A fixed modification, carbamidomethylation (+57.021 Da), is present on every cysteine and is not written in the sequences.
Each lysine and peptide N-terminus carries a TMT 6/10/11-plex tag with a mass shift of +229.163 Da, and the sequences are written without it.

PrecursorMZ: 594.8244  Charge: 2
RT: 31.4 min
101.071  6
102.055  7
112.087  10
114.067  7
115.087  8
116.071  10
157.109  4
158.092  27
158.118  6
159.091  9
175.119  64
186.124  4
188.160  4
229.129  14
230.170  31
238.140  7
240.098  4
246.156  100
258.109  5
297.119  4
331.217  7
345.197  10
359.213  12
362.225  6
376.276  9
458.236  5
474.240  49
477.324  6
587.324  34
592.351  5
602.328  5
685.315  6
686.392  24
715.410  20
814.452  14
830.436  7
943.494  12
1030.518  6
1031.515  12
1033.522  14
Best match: EDIVQEAR
Chance of being right: 99%
PTMs: only the fixed ones | Monoisotopic mass: 1187.6349 Da | Precursor error: -0.6 ppm | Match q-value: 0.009 | Precursor neutral mass: 1187.634 Da | Peptide ends: one end was not made by the enzyme | Residues whose order the peaks leave open: none
Peak assignments:
y1 +R 175.119
y2 +A 246.156
y5 +VQE 602.328
y6 +I 715.410
y7 +D 830.436
b1 +E 359.213
b2 +D 474.240
b3 +I 587.324
b4 +V 686.392
b5 +Q 814.452
b6 +E 943.494
y1-H2O 157.109
y1-NH3 158.092
y2-NH3 229.129
a1 331.217
int. QE-H2O 240.098
int. QE 258.109
imm(Q) 101.071
imm(E) 102.055
imm(R-NH3) 112.087
intact tag 230.170

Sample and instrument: Organism: Mus musculus. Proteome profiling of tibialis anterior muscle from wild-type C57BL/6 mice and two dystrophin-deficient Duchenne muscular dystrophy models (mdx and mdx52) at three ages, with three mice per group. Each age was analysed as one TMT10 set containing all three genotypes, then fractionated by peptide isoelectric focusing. Cleavage enzyme: trypsin. Recorded with HCD fragmentation (instrument: Q Exactive).